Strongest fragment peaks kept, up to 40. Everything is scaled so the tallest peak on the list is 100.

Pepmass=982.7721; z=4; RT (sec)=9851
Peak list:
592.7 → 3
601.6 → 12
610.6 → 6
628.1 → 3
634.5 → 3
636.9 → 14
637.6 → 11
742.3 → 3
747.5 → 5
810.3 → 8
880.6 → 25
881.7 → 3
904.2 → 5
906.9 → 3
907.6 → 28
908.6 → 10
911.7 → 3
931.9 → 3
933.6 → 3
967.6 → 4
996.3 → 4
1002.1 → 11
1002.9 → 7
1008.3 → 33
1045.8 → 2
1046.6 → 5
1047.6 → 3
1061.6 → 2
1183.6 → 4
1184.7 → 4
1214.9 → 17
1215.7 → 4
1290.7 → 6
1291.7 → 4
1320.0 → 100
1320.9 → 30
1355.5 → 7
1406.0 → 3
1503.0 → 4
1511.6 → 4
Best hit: [+229.1629]-AFGELC[+57.0215]PNTAPLPQLVTEALQTGTTEWFHLK[+229.1629]
Estimated probability: 90%
Monoisotopic mass: 3927.0646 Da; Bonds covered: 9 of 30; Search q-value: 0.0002; Species: Homo sapiens; Precursor neutral mass: 3927.059 Da
Explained peaks: 634.5 b4; 747.5 b5; 810.3 y19 3+; 880.6 y21 3+; 907.6 b6; 908.6 b6 M+1; 996.3 y15 2+; 1002.1 y25-H2O 3+; 1008.3 y25 3+; 1045.8 y16 2+; 1214.9 y19 2+; 1320.0 y21 2+ or b23 2+; 1355.5 y22 2+; 1406.0 y23 2+; 1511.6 y25 2+

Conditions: Taxon: Homo sapiens. Cleavage enzyme: trypsin. Setup: Orbitrap Fusion Lumos, CID. Expect fragment mass errors of up to 0.5 m/z.